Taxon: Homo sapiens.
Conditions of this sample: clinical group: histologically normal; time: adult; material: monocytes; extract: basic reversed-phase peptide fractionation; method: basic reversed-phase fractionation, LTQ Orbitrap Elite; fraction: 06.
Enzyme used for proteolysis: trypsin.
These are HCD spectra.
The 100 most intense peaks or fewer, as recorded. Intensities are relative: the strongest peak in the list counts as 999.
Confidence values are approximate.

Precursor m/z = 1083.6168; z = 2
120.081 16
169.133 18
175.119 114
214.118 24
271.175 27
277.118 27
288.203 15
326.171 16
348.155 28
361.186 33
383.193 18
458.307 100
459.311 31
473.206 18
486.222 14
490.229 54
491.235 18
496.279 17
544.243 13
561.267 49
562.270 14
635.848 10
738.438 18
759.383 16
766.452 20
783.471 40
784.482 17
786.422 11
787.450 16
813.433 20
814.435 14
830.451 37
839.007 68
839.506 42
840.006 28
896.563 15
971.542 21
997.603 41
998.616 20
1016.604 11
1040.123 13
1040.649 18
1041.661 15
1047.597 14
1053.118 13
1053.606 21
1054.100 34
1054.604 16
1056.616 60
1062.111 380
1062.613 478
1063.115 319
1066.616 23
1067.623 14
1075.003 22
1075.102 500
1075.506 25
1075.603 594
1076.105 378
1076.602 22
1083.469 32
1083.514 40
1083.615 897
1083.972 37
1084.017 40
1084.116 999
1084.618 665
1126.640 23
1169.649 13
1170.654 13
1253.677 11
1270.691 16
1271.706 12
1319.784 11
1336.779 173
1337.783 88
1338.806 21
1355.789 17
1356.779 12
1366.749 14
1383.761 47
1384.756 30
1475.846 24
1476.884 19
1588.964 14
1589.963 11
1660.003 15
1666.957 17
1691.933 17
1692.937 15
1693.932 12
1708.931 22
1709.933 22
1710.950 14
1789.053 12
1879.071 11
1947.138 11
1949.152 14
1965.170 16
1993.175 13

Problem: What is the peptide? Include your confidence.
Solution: (+43.01)-GIFEALRPLETLPVEGLIR (0.99)

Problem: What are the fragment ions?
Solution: 175.119 is y1, 288.203 is y2, 458.307 is y4, 783.471 is y7, 896.563 is y8, 997.603 is y9, 1126.640 is y10, 1336.779 is y12, 839.007 is y15++, 214.118 is b2, 361.186 is b3, 490.229 is b4, 561.267 is b5, 830.451 is b7, 1270.691 is b11, 635.848 is b11++, 1383.761 is b12, 1708.931 is b15, 271.175 is y2-NH3, 766.452 is y7-NH3, 1475.846 is y13-NH3, 738.438 is y13-NH3++, 813.433 is b7-NH3, 1366.749 is b12-NH3, 1075.102 is parent-NH3++, 1083.615 is parent++, 277.118 is internal FE, 326.171 is internal PVE, 348.155 is internal FEA, 383.193 is internal PVEG, 496.279 is internal PVEGL, 120.081 is imm F, 459.311 is y4 isotope, 491.235 is b4 isotope, 562.270 is b5 isotope, 814.435 is b7-NH3 isotope, 839.506 is y15++ isotope, 840.006 is y15++ 2nd isotope, 1075.603 is parent-NH3++ isotope, 1076.105 is parent-NH3++ 2nd isotope, 1076.602 is parent-NH3++ 3rd isotope, 1084.116 is parent++ isotope, 1084.618 is parent++ 2nd isotope, 1337.783 is y12 isotope, 1384.756 is b12 isotope, 1709.933 is b15 isotope, 1710.950 is b15 2nd isotope

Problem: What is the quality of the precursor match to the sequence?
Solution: Against the calculated m/z of 1083.6177, the error is -0.8 ppm.

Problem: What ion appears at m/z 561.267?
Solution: m/z 561.267 corresponds to b5, i.e. the first 5 residues (GIFEA), charge 1+.

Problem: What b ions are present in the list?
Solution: b2, b3, b4, b5, b7, b11, b12 and b15.